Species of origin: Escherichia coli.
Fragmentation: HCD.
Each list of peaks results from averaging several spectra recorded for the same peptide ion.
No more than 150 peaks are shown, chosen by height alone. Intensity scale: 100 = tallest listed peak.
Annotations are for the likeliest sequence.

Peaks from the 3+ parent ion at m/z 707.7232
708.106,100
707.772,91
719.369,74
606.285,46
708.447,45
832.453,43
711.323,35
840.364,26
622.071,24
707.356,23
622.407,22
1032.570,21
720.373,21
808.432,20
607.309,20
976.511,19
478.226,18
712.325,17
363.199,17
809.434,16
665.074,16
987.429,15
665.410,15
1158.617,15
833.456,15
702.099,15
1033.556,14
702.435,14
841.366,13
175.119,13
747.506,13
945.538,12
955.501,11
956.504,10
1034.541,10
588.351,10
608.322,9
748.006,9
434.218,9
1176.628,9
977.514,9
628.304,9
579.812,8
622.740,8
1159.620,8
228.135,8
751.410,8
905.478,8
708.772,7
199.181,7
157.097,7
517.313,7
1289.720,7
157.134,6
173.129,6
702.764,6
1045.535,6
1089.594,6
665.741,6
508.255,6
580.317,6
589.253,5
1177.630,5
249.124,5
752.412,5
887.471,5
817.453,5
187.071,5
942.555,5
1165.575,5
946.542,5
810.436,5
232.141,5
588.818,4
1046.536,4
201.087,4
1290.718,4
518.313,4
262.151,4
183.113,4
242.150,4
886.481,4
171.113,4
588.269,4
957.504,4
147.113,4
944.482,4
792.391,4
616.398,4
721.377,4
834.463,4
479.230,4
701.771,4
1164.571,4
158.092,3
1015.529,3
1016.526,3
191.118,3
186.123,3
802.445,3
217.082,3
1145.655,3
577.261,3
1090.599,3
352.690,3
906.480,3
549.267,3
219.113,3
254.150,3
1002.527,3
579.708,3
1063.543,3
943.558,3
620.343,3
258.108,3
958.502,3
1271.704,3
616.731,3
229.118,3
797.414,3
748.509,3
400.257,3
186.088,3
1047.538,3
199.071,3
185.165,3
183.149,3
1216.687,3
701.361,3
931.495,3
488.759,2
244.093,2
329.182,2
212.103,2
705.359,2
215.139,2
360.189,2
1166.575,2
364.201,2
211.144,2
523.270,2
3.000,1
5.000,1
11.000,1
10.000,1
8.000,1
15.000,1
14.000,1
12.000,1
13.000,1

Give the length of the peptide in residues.
20 amino acid residues.

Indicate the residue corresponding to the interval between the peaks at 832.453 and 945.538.
The separation is 113.085, consistent with leucine or isoleucine (L/I) at residue mass 113.084.

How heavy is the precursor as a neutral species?
2120.148 Da. Working: subtract the proton mass 1.00728 from the m/z, then multiply by 3.

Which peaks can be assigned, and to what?
175.119 (y1), 262.151 (y2), 363.199 (y3), 478.226 (y4), 606.285 (y5), 719.369 (y6), 360.189 (y6++), 832.453 (y7), 945.538 (y8), 1032.570 (y9), 1145.655 (y10), 1216.687 (y11), 157.097 (b2), 228.135 (b3), 577.261 (b6), 705.359 (b7), 792.391 (b8), 905.478 (b9), 976.511 (b10), 488.759 (b10++), 1089.594 (b11), 1176.628 (b12), 588.818 (b12++), 1289.720 (b13), 158.092 (y1-NH3), 588.269 (y5-H2O), 589.253 (y5-NH3), 701.361 (y6-H2O), 887.471 (b9-H2O), 1158.617 (b12-H2O), 579.812 (b12-H2O++), 1271.704 (b13-H2O), 549.267 (a6), 171.113 (int VA), 187.071 (int EG), 199.071 (int DT-H2O), 201.087 (int AE), 217.082 (int DT), 242.150 (int LQ), 244.093 (int QD), 258.108 (int AEG), 400.257 (int KSLA), 364.201 (y3 isotope), 479.230 (y4 isotope), 580.317 (b12-H2O++ isotope), 720.373 (y6 isotope), 721.377 (y6 2nd isotope), 833.456 (y7 isotope), 834.463 (y7 2nd isotope), 906.480 (b9 isotope), 946.542 (y8 isotope), 977.514 (b10 isotope), 1033.556 (y9 isotope), 1090.599 (b11 isotope), 1159.620 (b12-H2O isotope), 1177.630 (b12 isotope), 1290.718 (b13 isotope)

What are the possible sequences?
GVAEGYKSLAISLILQDTSR, 0.99

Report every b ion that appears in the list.
b2, b3, b6, b7, b8, b9, b10, b11, b12 and b13.

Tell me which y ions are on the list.
y1, y2, y3, y4, y5, y6, y7, y8, y9, y10 and y11.

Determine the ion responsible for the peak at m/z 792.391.
The peak at m/z 792.391 is the ion b8, which here means the first 8 residues (GVAEGYKS), charge 1+.